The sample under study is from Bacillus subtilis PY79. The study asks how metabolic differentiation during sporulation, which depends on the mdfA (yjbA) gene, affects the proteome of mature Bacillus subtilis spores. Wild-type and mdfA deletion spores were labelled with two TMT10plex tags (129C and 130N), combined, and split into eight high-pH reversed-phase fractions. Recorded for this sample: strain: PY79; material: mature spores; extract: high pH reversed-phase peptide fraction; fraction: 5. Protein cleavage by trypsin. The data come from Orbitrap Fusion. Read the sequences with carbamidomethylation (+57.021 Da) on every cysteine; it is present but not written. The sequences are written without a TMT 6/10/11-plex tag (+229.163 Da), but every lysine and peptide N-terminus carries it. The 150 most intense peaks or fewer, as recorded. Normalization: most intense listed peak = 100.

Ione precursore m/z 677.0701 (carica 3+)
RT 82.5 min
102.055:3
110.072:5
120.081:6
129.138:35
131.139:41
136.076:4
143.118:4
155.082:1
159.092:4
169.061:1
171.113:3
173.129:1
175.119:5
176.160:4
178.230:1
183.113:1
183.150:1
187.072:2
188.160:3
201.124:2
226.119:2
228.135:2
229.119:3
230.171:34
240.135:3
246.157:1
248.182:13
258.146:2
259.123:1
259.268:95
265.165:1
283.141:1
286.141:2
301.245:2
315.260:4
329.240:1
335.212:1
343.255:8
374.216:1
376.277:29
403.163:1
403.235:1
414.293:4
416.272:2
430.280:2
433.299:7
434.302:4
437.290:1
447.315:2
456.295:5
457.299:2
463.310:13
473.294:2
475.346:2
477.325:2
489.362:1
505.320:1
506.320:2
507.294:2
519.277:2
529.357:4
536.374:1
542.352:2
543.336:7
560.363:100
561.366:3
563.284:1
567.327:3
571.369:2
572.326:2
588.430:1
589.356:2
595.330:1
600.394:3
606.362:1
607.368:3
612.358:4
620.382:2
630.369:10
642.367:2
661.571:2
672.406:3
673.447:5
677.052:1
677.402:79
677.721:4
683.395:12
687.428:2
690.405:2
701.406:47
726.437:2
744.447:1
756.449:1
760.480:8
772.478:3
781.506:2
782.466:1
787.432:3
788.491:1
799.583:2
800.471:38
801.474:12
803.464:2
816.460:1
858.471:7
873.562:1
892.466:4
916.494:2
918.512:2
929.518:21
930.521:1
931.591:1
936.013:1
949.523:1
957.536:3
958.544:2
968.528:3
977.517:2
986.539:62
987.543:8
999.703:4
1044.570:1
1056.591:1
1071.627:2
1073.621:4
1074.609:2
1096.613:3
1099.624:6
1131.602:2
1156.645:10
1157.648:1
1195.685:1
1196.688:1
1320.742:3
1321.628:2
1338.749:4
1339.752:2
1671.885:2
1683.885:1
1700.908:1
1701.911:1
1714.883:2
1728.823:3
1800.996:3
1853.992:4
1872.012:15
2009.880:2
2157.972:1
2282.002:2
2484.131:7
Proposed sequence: IAESAVEGIGLSIPSK (prob. 0.99)
Modifications: only the fixed ones | Molecular formula: C85[13C]8H159N19[15N]2O28 | Theoretical neutral mass: 2028.1873 Da | Intensity explained: 57% | Bonds covered: 15 of 15 | Observed mass: 2028.188 Da | Order not shown by the fragments: none
Fragment assignments:
immonium E	102.055
reporter	129.138
reporter	131.139
int AV-CO	143.118
int EG-H2O	169.061
int AV	171.113
int LS-CO	173.129
int LS-H2O	183.113
int EG	187.072
int LS	201.124
int GIG	228.135
int VE	229.119
tag ion	230.171
int SAV-H2O	240.135
int SAV	258.146
int VEG	286.141
a1	315.260
b1	343.255
y1	376.277
b2	414.293
y6++	437.290
y2	463.310
y3-H2O	542.352
b3	543.336
y3	560.363
y3 M+1	561.366
y10-H2O++	606.362
b4-H2O	612.358
b4	630.369
y4	673.447
b5-H2O	683.395
b5	701.406
y5	760.480
a6	772.478
b6-H2O	782.466
b6	800.471
b6 M+1	801.474
y6	873.562
b7	929.518
b7 M+1	930.521
a8	958.544
b8-H2O	968.528
b8	986.539
b8 M+1	987.543
a9	1071.627
b9	1099.624
b10	1156.645
b10 M+1	1157.648
b12-H2O	1338.749
b12-H2O M+1	1339.752